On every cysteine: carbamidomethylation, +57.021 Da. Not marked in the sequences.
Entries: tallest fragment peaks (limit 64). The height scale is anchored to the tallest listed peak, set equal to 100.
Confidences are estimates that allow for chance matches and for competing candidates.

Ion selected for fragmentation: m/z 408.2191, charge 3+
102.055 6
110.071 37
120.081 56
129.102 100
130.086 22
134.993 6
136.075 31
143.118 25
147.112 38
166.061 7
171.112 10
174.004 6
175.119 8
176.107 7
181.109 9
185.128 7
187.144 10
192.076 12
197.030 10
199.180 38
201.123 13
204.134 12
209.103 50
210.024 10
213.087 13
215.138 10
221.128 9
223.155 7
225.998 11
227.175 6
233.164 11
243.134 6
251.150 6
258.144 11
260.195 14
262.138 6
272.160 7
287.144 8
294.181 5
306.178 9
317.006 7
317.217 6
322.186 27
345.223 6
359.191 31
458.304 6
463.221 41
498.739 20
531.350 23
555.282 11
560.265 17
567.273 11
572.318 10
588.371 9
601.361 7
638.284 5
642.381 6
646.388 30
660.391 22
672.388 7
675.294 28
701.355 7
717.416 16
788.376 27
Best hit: LIAHIN[+0.9840]SNPDK - firm, 98%
Modifications: deamidation on N6
Elemental formula: C53H87N15O18
Share of listed intensity explained: 43%
Bond coverage: 9 of 10
Measured neutral mass: 1221.635 Da
Order taken from the database: S7-N8
Interpreted peaks: Imm-H (110.071), y1-H2O+ (129.102), y1-NH3+ (130.086), y1+ (147.112), a2+ (199.180), b2+ (227.175), y2+ (262.138), internal IAH (322.186), y3+ (359.191), y8++ (463.221), y9++ (498.739), y10++ (555.282), y5+ (560.265), y6+ (675.294), y7+ (788.376)

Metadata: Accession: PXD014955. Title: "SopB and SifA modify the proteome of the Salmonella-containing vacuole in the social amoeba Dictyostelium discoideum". Organisms in this study: Dictyostelium discoideum and Salmonella enterica subsp. enterica serovar Typhimurium str. 14028S. Conditions of this sample: fraction: gel slice 5. Digestion was done with trypsin. Fragmentation: HCD; instrument: Q Exactive.